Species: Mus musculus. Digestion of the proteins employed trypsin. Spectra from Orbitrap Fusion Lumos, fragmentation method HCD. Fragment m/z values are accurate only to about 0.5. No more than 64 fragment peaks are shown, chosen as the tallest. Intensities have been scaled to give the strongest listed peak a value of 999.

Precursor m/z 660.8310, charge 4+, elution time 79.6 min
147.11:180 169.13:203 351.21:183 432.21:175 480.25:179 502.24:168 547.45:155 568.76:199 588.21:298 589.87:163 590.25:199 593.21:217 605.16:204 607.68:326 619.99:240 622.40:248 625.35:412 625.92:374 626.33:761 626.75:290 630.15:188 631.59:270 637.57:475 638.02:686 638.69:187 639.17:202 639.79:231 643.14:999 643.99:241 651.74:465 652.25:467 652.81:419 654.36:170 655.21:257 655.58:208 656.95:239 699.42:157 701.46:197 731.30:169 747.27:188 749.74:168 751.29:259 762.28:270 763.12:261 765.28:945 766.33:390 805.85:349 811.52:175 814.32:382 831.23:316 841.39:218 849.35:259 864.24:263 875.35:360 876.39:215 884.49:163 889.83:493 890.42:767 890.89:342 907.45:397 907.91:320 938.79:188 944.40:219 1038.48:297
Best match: RTATYN(+0.98)GPPASPSLSHEATPLSQTR - high
PTMs: deamidation on N6 | Calculated mass: 2639.2940 Da | Intensity explained: 32% | Cleavages seen: 11 of 24 | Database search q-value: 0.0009 | Organism: Mus musculus
Interpreted peaks: 701.46 -> y6 | 351.21 -> y6++ | 762.28 -> y14++ | 805.85 -> y15++ +S | 841.39 -> y16++ +A | 890.42 -> y17++ +P | 938.79 -> y18++ +P | 626.33 -> y18+++ | 593.21 -> b5 | 765.28 -> b7 +N(+0.98)G | 480.25 -> b9++ +PP | 607.68 -> b12++ +ASP | 651.74 -> b13++ +S | 751.29 -> b15++ +LS | 884.49 -> b17++ +HE | 590.25 -> b17+++ | 747.27 -> b7-H2O | 766.33 -> b7 isotope